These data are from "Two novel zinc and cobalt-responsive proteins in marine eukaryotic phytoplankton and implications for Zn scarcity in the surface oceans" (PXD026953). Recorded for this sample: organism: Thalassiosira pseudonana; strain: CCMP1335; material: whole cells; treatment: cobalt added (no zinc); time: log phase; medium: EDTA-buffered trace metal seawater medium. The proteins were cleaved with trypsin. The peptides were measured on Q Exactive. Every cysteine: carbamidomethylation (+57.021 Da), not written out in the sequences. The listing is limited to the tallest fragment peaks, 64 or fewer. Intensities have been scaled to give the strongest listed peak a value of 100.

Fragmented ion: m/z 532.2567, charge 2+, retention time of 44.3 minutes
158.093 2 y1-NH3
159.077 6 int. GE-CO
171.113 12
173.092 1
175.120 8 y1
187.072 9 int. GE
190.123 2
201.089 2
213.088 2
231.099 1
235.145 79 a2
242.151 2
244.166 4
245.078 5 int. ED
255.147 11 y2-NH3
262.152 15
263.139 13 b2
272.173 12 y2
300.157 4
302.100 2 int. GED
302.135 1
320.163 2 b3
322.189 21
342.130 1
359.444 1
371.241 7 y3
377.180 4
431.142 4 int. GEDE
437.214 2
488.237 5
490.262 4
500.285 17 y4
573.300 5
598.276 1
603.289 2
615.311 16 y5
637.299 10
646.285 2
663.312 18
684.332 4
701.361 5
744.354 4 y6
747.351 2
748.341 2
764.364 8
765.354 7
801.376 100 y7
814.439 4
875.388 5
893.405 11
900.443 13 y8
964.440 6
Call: YVGEDEVPR
Estimated confidence: 99%
Competing matches: none close
Modified residues: none | Chemical formula: C46H70N12O17 | Monoisotopic mass: 1062.4982 Da | Mass error: +0.6 ppm | Intensity explained: 64% | Cleavages seen: 8 of 8 | Source protein: Threonine synthase (THAPSDRAFT_269704, B8CBR8) | Stretches of unproven order: none